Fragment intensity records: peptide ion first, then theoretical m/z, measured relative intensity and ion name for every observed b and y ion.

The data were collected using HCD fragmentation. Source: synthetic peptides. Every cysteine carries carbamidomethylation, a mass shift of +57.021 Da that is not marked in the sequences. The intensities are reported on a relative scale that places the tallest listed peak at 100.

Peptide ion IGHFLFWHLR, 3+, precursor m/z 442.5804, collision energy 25
* 606.825|100 [y9++]
* 425.262|87 [y3]
* 509.785|49 [y7++]
* 611.341|40 [y4]
* 288.203|32 [y2]
* 213.135|30 [y3++]
* 578.314|30 [y8++]
* 758.410|30 [y5]
* 715.393|28 [b6]
* 1018.562|21 [y7]
* 379.708|19 [y5++]
* 436.250|19 [y6++]
* 455.240|19 [b4]
* 175.119|17 [y1]
* 308.172|17 [b3]
* 871.494|17 [y6]
* 568.324|13 [b5]
* 306.174|11 [y4++]
* 171.113|6 [b2]

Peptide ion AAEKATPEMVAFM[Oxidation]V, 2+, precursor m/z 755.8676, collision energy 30
* 265.122|100 [y2]
* 514.758|56 [b10++]
* 929.440|44 [b9]
* 572.304|43 [b6]
* 412.190|41 [y3]
* 1099.545|39 [b11]
* 550.276|38 [b11++]
* 465.223|31 [b9++]
* 1028.508|31 [b10]
* 1246.614|17 [b12]
* 471.256|15 [b5]
* 798.399|14 [b8]
* 939.431|14 [y8]
* 483.227|12 [y4]
* 143.081|7 [b2]
* 400.219|5 [b4]
* 272.124|4 [b3]
* 399.703|4 [b8++]
* 582.296|4 [y5]

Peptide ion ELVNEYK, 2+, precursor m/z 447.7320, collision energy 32
* 553.262|100 [y4]
* 310.176|77 [y2]
* 652.330|73 [y5]
* 147.113|25 [y1]
* 439.219|18 [y3]
* 243.134|9 [b2]
* 765.414|5 [y6]
* 326.669|4 [y5++]

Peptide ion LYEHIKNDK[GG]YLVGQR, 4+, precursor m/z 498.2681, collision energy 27
* 626.327|100 [y14+++]
* 571.973|34 [y13+++]
* 459.267|25 [y4]
* 360.199|24 [y3]
* 528.958|15 [y12+++]
* 735.415|11 [y6]
* 667.862|10 [y10++]
* 709.857|10 [b10++]
* 724.404|10 [y11++]
* 766.399|7 [b11++]
* 792.934|7 [y12++]
* 628.325|6 [b9++]
* 277.155|5 [b2]
* 543.256|4 [b4]
* 546.793|4 [y8++]
* 489.280|3 [y7++]
* 175.119|2 [y1]
* 511.268|2 [b11+++]
* 230.137|1 [y4++]
* 303.178|1 [y2]
* 368.211|1 [y6++]
* 449.743|1 [b7++]
* 473.574|1 [b10+++]
* 483.272|1 [y11+++]
* 507.256|1 [b8++]
* 656.340|1 [b5]

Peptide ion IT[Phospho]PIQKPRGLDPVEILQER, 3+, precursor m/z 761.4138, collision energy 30
* 761.423|100 [y13++]
* 983.552|59 [y8]
* 994.568|34 [y17++]
* 889.500|24 [y15++]
* 825.470|11 [y14++]
* 946.042|11 [y16++]
* 650.345|10 [b11++]
* 787.431|8 [y6]
* 295.105|6 [b2]
* 658.388|6 [y5]
* 492.280|5 [y8++]
* 545.304|5 [y4]
* 329.698|2 [y5++]
* 592.831|2 [b10++]
* 886.499|2 [y7]
* 1054.561|2 [b18++]
* 1071.571|2 [b9]
* 1184.655|2 [b10]
* 304.162|1 [y2]
* 432.220|1 [y3]
* 712.896|1 [y12++]